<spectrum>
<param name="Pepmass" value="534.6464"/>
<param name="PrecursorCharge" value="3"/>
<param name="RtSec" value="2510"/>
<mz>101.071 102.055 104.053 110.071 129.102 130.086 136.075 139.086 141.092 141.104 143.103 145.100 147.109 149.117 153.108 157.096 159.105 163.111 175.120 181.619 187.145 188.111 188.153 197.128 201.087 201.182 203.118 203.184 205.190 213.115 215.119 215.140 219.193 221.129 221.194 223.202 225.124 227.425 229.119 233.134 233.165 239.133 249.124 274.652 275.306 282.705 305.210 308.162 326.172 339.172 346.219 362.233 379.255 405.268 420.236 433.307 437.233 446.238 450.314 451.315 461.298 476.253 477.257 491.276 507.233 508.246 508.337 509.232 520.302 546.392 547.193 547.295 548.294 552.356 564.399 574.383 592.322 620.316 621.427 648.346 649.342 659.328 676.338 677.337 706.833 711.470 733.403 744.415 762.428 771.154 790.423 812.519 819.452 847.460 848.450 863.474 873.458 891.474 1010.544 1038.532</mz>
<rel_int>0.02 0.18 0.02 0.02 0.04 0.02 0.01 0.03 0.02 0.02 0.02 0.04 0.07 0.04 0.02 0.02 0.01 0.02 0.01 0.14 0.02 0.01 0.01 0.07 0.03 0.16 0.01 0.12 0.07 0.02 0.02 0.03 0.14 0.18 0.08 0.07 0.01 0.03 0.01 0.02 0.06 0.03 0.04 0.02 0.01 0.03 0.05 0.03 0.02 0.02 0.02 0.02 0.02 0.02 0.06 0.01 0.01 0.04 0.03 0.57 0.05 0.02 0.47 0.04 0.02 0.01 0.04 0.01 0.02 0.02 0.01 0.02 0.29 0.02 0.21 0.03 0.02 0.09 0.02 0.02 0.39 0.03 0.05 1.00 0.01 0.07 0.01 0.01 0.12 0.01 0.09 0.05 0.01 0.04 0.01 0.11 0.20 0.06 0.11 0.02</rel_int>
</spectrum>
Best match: [iTRAQ8plex]-D[Carbamidomethyl]AEITFIK[iTRAQ8plex] (prob. 0.75)
Observed mass: 1600.917 Da
Peak identities: 451.315 is y1; 564.399 is y2; 282.705 is y2^2; 711.470 is y3; 812.519 is y4; 477.257 is b1; 548.294 is b2; 677.337 is b3; 790.423 is b4; 891.474 is b5; 1038.532 is b6; 433.307 is y1-H2O; 546.392 is y2-H2O; 659.328 is b3-H2O; 873.458 is b5-H2O; 520.302 is a2; 649.342 is a3; 762.428 is a4; 863.474 is a5; 1010.544 is a6; 187.145 is internal-IT-CO; 197.128 is internal-IT-H2O; 201.087 is internal-AE; 215.140 is internal-IT; 221.129 is internal-TF-CO; 249.124 is internal-TF; 102.055 is immonium E; 305.210 is cleaved tag

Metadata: The sample analysed here came from Capra hircus. Sample details: strain: Anhui white goat; material: ovary; itraq mix: prepubertal and pubertal ovaries. For digestion, trypsin was used. These spectra were measured on Q Exactive HF.